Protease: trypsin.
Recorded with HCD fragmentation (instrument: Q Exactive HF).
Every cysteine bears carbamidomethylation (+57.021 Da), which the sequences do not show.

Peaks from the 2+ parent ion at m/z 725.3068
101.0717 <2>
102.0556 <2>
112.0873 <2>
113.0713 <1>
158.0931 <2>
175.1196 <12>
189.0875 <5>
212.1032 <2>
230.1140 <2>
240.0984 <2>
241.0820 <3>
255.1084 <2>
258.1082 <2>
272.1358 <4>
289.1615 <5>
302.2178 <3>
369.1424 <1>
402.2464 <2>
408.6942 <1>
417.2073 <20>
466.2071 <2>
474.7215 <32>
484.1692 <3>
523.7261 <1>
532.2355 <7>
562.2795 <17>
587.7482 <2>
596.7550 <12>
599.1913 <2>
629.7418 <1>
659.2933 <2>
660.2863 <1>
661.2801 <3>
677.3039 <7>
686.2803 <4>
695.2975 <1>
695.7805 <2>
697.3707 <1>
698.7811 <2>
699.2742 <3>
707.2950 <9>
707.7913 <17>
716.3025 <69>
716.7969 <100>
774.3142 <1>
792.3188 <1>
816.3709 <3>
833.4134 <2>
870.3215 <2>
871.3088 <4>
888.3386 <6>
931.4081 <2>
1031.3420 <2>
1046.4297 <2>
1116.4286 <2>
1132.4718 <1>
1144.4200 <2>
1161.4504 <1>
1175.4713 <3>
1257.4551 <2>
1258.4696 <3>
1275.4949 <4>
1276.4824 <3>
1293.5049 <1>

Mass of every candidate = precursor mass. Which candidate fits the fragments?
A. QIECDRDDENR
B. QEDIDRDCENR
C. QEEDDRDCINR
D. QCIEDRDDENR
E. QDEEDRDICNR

Option C.

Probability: 99%
Labelled peaks: 175.1196 y1, 289.1615 y2, 402.2464 y3, 562.2795 y4, 677.3039 y5, 833.4134 y6, 417.2073 y6++, 474.7215 y7++, 532.2355 y8++, 596.7550 y9++, 661.2801 y10++, 258.1082 b2, 888.3386 b7, 1161.4504 b9, 1275.4949 b10, 158.0931 y1-NH3, 272.1358 y2-NH3, 659.2933 y5-H2O, 660.2863 y5-NH3, 816.3709 y6-NH3, 408.6942 y6-NH3++, 931.4081 y7-NH3, 466.2071 y7-NH3++, 1046.4297 y8-NH3, 523.7261 y8-NH3++, 1175.4713 y9-NH3, 587.7482 y9-H2O++, 240.0984 b2-H2O, 241.0820 b2-NH3, 369.1424 b3-H2O, 484.1692 b4-H2O, 599.1913 b5-H2O, 870.3215 b7-H2O, 871.3088 b7-NH3, 1031.3420 b8-NH3, 1144.4200 b9-NH3, 1258.4696 b10-NH3, 629.7418 b10-NH3++, 101.0717 a1, 230.1140 a2, 716.3025 precursor-H2O++, 716.7969 precursor-NH3++, 102.0556 imm(E), 112.0873 imm(R-NH3)